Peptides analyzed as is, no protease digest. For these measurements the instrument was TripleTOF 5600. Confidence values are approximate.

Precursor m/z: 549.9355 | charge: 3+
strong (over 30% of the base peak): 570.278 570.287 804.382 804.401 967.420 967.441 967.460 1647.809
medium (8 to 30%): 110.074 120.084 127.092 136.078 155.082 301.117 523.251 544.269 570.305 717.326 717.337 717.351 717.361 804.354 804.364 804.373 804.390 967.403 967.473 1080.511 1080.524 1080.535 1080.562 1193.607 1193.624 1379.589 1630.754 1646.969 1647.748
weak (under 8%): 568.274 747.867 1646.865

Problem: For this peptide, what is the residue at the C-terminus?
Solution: R (arginine).

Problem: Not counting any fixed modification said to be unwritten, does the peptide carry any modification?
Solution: No reportable modification.

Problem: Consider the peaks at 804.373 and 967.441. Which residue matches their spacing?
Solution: Subtraction gives 163.068, which matches the residue mass of tyrosine (Y) (163.063).

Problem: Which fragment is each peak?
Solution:
prec: 1647.809
y8: 967.441
y5: 570.278
imm(Y): 136.078
y7: 804.373
y10: 1193.607
int NGE: 301.117
y9: 1080.524
b2: 155.082
b6: 568.274

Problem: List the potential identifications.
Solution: GPNGEIIYSFGSHNR 99%

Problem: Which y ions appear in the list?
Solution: y5, y7, y8, y9 and y10.